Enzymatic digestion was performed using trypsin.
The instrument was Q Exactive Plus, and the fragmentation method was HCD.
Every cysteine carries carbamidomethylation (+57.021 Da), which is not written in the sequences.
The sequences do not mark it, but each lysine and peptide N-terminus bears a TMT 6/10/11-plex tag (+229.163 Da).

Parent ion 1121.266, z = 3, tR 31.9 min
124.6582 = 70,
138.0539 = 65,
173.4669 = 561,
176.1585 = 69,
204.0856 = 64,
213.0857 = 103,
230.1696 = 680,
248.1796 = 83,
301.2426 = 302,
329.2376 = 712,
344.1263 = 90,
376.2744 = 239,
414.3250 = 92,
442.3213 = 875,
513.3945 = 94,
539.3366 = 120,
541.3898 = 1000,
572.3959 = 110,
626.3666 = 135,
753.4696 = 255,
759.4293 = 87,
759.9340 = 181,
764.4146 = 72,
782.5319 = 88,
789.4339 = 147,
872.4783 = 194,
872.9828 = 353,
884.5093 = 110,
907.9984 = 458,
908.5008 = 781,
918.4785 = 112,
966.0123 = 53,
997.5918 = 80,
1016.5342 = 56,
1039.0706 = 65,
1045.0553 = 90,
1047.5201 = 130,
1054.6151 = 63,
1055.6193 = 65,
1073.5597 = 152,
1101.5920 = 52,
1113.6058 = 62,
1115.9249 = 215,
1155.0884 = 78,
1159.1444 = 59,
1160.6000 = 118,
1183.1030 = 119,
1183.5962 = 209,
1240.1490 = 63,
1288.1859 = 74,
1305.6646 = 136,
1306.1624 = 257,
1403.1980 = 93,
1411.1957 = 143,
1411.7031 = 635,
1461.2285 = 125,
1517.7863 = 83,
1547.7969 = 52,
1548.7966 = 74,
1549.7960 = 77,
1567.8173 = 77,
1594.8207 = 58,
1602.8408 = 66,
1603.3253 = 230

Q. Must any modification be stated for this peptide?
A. No modifications to list.

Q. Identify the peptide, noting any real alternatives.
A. VIVPDMLGYGGTDAPEKLEEYSYK
Probability: 99%

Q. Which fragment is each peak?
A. b3 (541.3898) | b2 (442.3213) | y11(2+) M+1 (908.5008) | b1 (329.2376) | intact tag (230.1696) | y11(2+) (907.9984) | y10(2+) M+1 (872.9828) | a1 (301.2426) | b5 (753.4696) | y1 (376.2744) | y17(2+) M+1 (1183.5962) | y10(2+) (872.4783) | y4 (789.4339) | y21(2+) (1411.1957) | y3 (626.3666) | y6 (1047.5201) | y2 (539.3366) | y17(2+) (1183.1030) | y7 (1160.6000) | y5 (918.4785) | b6 (884.5093) | PD internal (213.0857) | a3 (513.3945) | a2 (414.3250) | PDM internal (344.1263) | y8(2+) (759.4293) | b7 (997.5918) | b13 M+2 (1549.7960) | b13 M+1 (1548.7966) | b8 M+1 (1055.6193) | b8 (1054.6151) | b17(2+) (1101.5920) | b13 (1547.7969)

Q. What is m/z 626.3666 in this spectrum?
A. At m/z 626.3666 the ion is y3, which denotes the last 3 residues (SYK), charge 1+.

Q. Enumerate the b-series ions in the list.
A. b1, b2, b3, b5, b6, b7, b8, b13 and b17.

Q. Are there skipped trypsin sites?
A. Yes; the enzyme missed 1, after K17.